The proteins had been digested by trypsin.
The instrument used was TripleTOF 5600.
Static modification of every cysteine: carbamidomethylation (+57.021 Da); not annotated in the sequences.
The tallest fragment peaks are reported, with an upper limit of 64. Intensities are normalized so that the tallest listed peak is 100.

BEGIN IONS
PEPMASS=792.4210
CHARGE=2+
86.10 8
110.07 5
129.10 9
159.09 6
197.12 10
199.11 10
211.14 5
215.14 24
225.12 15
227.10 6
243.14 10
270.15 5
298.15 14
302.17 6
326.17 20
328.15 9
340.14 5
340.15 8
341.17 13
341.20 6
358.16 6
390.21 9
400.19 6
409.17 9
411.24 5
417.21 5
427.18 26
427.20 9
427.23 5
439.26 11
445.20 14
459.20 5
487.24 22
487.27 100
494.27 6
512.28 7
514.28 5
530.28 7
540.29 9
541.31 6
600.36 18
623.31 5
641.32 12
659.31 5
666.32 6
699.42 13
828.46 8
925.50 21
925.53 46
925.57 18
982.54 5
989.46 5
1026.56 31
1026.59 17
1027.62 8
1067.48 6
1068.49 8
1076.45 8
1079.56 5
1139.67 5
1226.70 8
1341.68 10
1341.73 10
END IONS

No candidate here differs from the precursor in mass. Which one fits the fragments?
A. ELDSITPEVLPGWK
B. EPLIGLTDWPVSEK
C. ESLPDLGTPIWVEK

A, which is ELDSITPEVLPGWK. Matching the b and y ions to the spectrum gives 12 for A, 1 for B and 0 for C.

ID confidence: 0.99
Fragment ions: 86.10 -> immonium L/I; 129.10 -> y1-H2O; 159.09 -> immonium W; 215.14 -> a2; 225.12 -> b2-H2O; 243.14 -> b2; 302.17 -> int(SIT); 326.17 -> int(PEV); 340.15 -> b3-H2O; 341.17 -> int(PGW); 358.16 -> b3; 390.21 -> y3; 427.18 -> b4-H2O; 439.26 -> int(PEVL); 445.20 -> b4; 487.27 -> y4; 600.36 -> y5; 641.32 -> b6-H2O; 699.42 -> y6; 828.46 -> y7; 925.53 -> y8; 1026.56 -> y9; 1079.56 -> b10-H2O; 1139.67 -> y10; 1226.70 -> y11; 1341.73 -> y12